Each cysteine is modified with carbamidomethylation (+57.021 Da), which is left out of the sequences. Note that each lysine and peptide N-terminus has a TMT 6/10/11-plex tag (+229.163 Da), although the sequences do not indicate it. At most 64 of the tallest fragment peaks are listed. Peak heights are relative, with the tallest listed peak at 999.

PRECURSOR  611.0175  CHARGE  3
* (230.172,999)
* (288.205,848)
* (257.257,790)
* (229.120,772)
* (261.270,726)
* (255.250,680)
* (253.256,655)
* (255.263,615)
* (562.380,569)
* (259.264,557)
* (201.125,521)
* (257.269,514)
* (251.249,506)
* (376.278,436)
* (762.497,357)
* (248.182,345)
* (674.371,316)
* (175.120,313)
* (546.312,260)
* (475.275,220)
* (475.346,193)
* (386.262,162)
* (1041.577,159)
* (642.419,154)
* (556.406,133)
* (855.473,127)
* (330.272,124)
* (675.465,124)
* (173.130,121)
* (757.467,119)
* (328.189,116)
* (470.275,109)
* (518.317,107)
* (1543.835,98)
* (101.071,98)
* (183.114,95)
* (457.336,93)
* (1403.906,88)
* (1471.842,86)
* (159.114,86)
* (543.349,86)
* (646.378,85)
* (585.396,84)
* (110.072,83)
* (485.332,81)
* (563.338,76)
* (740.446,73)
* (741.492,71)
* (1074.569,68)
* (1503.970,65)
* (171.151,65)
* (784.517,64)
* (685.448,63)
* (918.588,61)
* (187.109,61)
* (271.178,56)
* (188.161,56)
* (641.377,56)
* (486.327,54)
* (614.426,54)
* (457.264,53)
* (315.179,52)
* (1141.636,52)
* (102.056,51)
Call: TGSAQVSVDVVRDIR
Confidence in the match: 90%
Alternative assignments: nothing close
Modified residues: only the fixed ones | Chemical formula: C74[13C]4H136N23[15N]O26 | Precursor mass error: +7.9 ppm | Measured neutral mass: 1830.031 Da
Peak annotations: 175.12: y1; 288.21: y2; 757.47: y6; 475.28: b3; 546.31: b4; 674.37: b5; 1074.57: b9; 1543.84: b13; 271.18: y2-NH3; 641.38: y5-NH3; 740.45: y6-NH3; 855.47: y7-NH3; 1041.58: y9-NH3; 457.26: b3-H2O; 518.32: a4; 646.38: a5; 101.07: imm Q; 230.17: intact tag

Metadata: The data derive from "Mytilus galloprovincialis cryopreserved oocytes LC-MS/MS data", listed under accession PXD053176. Species of origin: Mytilus galloprovincialis. Sample conditions: material: oocytes; multiplexed conditions: seawater control, DMSO 1.5 M, ethylene glycol 1.5 M, each cryoprotectant with flash freezing or monitored slow freezing; fraction: 8. The proteins were cleaved with trypsin. Spectrometer: LTQ Orbitrap Elite.